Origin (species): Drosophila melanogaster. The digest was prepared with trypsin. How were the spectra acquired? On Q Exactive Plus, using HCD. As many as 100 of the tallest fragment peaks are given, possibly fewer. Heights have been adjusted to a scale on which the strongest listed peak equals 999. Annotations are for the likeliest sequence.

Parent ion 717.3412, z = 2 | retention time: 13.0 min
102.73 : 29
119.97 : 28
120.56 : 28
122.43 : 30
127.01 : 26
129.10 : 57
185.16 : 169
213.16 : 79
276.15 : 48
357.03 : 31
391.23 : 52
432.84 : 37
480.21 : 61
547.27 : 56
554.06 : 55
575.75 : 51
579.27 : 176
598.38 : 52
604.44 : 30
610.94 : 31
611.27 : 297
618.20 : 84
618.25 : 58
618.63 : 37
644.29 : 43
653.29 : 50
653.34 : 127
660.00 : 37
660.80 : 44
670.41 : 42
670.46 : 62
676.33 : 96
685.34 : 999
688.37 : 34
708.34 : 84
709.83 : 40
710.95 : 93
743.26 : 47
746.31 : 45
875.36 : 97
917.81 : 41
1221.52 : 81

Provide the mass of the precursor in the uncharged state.
(m/z − 1.00728) × 2 = 1432.668 Da.

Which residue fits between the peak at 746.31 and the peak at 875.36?
Taking the difference yields 129.05, in agreement with glutamate (E), residue mass 129.04.

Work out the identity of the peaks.
129.10 = y1-H2O+, 185.16 = a2+, 213.16 = b2+, 276.15 = y2+, 480.21 = y4+, 575.75 = y9++, 579.27 = y10-CH4SO++, 611.27 = y10++, 644.29 = b11++, 660.80 = y11++, 685.34 = precursor-CH4SO++, 688.37 = b6+, 708.34 = precursor-H2O++, 746.31 = y6+, 875.36 = y7+, 1221.52 = y10+

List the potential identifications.
#1 LVAM(ox)KEHEGM(ox)EK [99%]

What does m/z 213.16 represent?
It is b2+ at m/z 213.16: the first 2 residues (LV), charge 1+.

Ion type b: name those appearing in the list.
b2, b6 and b11.

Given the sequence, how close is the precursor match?
The m/z should be 717.3418 in theory, so the error is -0.8 ppm.